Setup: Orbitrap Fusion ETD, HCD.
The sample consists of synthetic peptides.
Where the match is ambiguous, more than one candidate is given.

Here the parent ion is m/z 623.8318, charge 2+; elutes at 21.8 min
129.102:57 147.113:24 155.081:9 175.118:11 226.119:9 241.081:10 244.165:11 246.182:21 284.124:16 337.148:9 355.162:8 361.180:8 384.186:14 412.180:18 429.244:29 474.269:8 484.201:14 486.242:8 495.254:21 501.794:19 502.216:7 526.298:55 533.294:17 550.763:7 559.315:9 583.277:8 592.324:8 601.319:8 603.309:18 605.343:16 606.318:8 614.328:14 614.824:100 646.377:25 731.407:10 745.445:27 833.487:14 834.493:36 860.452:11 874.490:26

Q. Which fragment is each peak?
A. 147.113 is y1; 246.182 is y2; 533.294 is y5; 646.377 is y6; 745.445 is y7; 874.490 is y8; 501.794 is y9^2; 559.315 is y10^2; 502.216 is b4; 129.102 is y1-H2O; 355.162 is b3-H2O; 484.201 is b4-H2O; 583.277 is b5-H2O; 614.824 is p-H2O^2

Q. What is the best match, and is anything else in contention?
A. EDKEVLSAEVK, probability 99%

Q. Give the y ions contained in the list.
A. y1, y2, y5, y6, y7, y8, y9 and y10.